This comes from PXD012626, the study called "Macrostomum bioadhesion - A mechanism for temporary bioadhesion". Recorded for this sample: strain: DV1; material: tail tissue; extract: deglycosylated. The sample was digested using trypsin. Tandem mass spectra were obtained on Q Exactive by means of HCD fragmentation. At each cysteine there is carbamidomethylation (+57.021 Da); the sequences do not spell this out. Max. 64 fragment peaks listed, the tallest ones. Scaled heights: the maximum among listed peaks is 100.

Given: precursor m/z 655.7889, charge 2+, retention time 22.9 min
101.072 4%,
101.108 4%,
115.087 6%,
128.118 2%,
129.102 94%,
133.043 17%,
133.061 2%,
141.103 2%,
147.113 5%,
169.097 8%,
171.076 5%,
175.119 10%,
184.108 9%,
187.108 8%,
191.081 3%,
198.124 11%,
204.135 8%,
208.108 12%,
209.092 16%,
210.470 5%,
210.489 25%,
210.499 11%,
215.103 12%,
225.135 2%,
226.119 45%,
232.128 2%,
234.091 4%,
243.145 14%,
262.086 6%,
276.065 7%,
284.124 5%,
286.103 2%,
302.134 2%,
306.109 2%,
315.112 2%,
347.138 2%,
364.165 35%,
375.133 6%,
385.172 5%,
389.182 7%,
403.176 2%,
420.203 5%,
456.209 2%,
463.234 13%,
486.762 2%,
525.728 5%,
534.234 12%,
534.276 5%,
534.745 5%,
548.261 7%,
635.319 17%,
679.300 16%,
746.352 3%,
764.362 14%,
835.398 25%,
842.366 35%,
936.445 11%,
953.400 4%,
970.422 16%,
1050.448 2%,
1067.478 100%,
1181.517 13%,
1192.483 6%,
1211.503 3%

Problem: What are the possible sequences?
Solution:
1) VDCTAETAVCGK | very strong, 99%

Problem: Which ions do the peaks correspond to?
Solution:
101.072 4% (?),
101.108 4% (imm(K)),
115.087 6% (?),
128.118 2% (?),
129.102 94% (y1-H2O),
133.043 17% (imm(C(cam))),
133.061 2% (?),
141.103 2% (?),
147.113 5% (y1),
169.097 8% (?),
171.076 5% (?),
175.119 10% (?),
184.108 9% (?),
187.108 8% (a2),
191.081 3% (?),
198.124 11% (?),
204.135 8% (y2),
208.108 12% (?),
209.092 16% (?),
210.470 5% (?),
210.489 25% (?),
210.499 11% (?),
215.103 12% (b2),
225.135 2% (?),
226.119 45% (?),
232.128 2% (?),
234.091 4% (?),
243.145 14% (?),
262.086 6% (?),
276.065 7% (?),
284.124 5% (int(TAE-H2O)),
286.103 2% (?),
302.134 2% (int(TAE)),
306.109 2% (?),
315.112 2% (?),
347.138 2% (a3),
364.165 35% (y3),
375.133 6% (b3),
385.172 5% (?),
389.182 7% (?),
403.176 2% (?),
420.203 5% (?),
456.209 2% (?),
463.234 13% (y4),
486.762 2% (?),
525.728 5% (?),
534.234 12% (?),
534.276 5% (y5),
534.745 5% (?),
548.261 7% (?),
635.319 17% (y6),
679.300 16% (?),
746.352 3% (y7-H2O),
764.362 14% (y7),
835.398 25% (y8),
842.366 35% (?),
936.445 11% (y9),
953.400 4% (?),
970.422 16% (?),
1050.448 2% (?),
1067.478 100% (?),
1181.517 13% (?),
1192.483 6% (?),
1211.503 3% (y11)